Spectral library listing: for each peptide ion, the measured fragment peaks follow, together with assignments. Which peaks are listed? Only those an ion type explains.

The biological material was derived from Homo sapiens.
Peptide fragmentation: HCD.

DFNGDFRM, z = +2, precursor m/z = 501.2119
```
104.05:1 (M immonium)
120.08:35 (F immonium)
150.06:2 (y1)
235.11:100 (a2)
245.09:3 (b2-H2O)
262.12:3 (internal-FN)
263.10:10 (b2)
287.10:2 (internal-NGD)
289.13:3 (y2-NH3)
304.18:2 (internal-FR)
306.16:4 (y2)
361.16:1 (y6-H2O++)
377.15:1 (b3)
436.20:2 (y3-NH3)
453.23:50 (y3)
568.25:4 (y4)
625.28:20 (y5)
722.29:18 (y6-NH3)
739.32:46 (y6)
```
Probability: 99%

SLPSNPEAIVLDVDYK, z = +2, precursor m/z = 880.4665
```
129.10:8 (y1-H2O)
130.09:3 (y1-NH3)
136.08:11 (Y immonium)
147.11:11 (y1)
157.10:2 (internal-PS-CO)
167.08:4 (internal-PS-H2O)
173.13:23 (a2)
185.09:13 (internal-PS)
185.13:1 (internal-AI)
199.11:2 (internal-PE-CO)
201.12:9 (b2)
227.10:2 (internal-PE)
281.13:38 (internal-PSN-H2O)
298.14:4 (internal-PEA)
298.18:2 (b3)
299.14:40 (internal-PSN)
310.18:19 (y2)
367.20:2 (b4-H2O)
411.23:8 (internal-PEAI)
425.21:12 (y3)
481.24:4 (b5-H2O)
510.29:3 (internal-PEAIV)
524.28:12 (y4)
596.27:12 (internal-PSNPEA)
622.33:4 (y11-H2O++)
631.35:16 (y11++)
639.31:15 (y5)
688.37:3 (y12++)
752.38:18 (y6)
771.40:3 (y14-H2O++)
771.91:3 (y14-NH3++)
780.41:67 (y14++)
836.94:3 (y15++)
851.45:36 (y7)
964.53:16 (y8)
990.54:3 (b10-H2O)
1035.58:19 (y9)
1164.63:5 (y10)
1261.68:100 (y11)
1375.72:8 (y12)
1462.75:8 (y13)
1559.80:9 (y14)
```
Probability: 99%

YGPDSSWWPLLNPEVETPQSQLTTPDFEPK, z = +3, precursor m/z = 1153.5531
```
101.07:3 (Q immonium)
120.08:5 (F immonium)
129.10:10 (y1-H2O)
147.11:9 (y1)
159.09:8 (W immonium)
183.15:3 (internal-PL-CO)
198.12:4 (internal-PQ-CO)
199.11:13 (internal-TP)
211.14:11 (internal-PL)
212.10:16 (internal-NP)
213.09:12 (internal-PD)
226.12:29 (internal-PQ)
226.15:8 (y2-H2O)
227.10:31 (internal-PE)
229.12:4 (internal-EV)
244.17:69 (y2)
300.12:9 (internal-PDS)
313.15:11 (internal-PQS)
324.23:4 (internal-PLL)
326.17:18 (internal-PEV)
327.17:4 (internal-TPQ)
341.15:14 (internal-NPE)
355.20:19 (y3-H2O)
360.15:4 (internal-PDF)
373.21:5 (y3)
433.17:4 (b4)
438.27:17 (internal-PLLN)
441.21:11 (internal-PQSQ)
455.21:14 (internal-PEVE)
489.20:17 (internal-PDFE)
520.21:5 (b5)
520.28:15 (y4)
556.26:10 (internal-PEVET)
655.34:4 (internal-PQSQLT)
664.36:12 (internal-PLLNPE)
732.36:100 (y6)
744.37:31 (y13++)
793.31:8 (b7)
794.89:8 (y14++)
833.40:32 (y7)
934.45:37 (y8)
951.40:12 (a8)
961.39:18 (b8-H2O)
979.40:25 (b8)
1012.99:5 (y18-H2O++)
1021.99:4 (y18++)
1047.54:25 (y9)
1158.55:4 (y10-NH3)
1189.52:4 (b10)
1244.61:4 (y11-H2O)
1262.63:18 (y11)
1302.59:12 (b11)
1390.69:3 (y12)
1399.63:4 (b12-NH3)
1416.63:8 (b12)
1417.64:9 (b12 isotope)
1487.74:34 (y13)
1717.81:4 (y15)
```
Probability: 99%

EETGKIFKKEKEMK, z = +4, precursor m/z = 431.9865
```
102.06:9 (a1)
104.05:9 (M immonium)
120.08:13 (F immonium)
129.10:100 (y1-H2O)
130.09:10 (y1-NH3)
147.11:11 (y1)
241.08:9 (b2-H2O)
278.15:9 (y2)
396.72:2 (y6++)
427.48:4 (parent-H2O++++)
427.74:2 (parent-NH3++++)
455.94:5 (y11+++)
460.76:2 (y7++)
489.62:6 (y12+++)
525.29:2 (y8-H2O++)
525.79:2 (y8-NH3++)
534.30:7 (y8++)
535.29:3 (y4)
581.84:1 (y9-H2O++)
582.33:2 (y9-NH3++)
590.84:6 (y9++)
664.34:5 (y5)
683.39:2 (y11++)
792.43:6 (y6)
920.53:2 (y7)
```
Probability: 99%

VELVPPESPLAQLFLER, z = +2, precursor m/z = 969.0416
```
175.12:5 (y1)
195.11:1 (internal-PP)
197.13:1 (internal-VP)
201.12:3 (a2)
217.08:2 (internal-ES)
227.10:2 (internal-PE)
229.12:25 (b2)
243.13:1 (internal-EL)
314.13:2 (internal-PES)
324.16:2 (internal-PPE)
342.20:29 (b3)
389.22:2 (internal-QLF)
411.19:3 (internal-PPES)
413.28:3 (a4)
439.25:2 (internal-ELVP)
441.27:2 (b4)
677.40:1 (y5)
700.38:8 (y12++)
739.90:1 (y13-H2O++)
740.40:2 (y13-NH3++)
748.91:100 (y13++)
805.46:1 (y6)
876.50:2 (y7)
1086.63:8 (y9)
1173.67:6 (y10)
1302.71:4 (y11)
1399.76:9 (y12)
1478.81:1 (y13-H2O)
1479.78:2 (y13-NH3)
1496.81:56 (y13)
```
Probability: 99%

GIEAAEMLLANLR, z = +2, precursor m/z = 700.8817
```
102.06:28 (E immonium)
143.12:100 (a2)
171.11:83 (b2)
175.12:15 (y1)
201.09:14 (internal-EA)
282.15:6 (b3-H2O)
288.20:10 (y2)
300.15:43 (b3)
371.19:14 (b4)
402.25:28 (y3)
414.24:15 (a5)
442.23:11 (b5)
473.28:61 (y4)
586.37:56 (y5)
830.49:72 (y7)
959.54:85 (y8)
1030.57:73 (y9)
1095.55:10 (b11-H2O)
1101.62:51 (y10)
1230.65:12 (y11)
```
Probability: 99%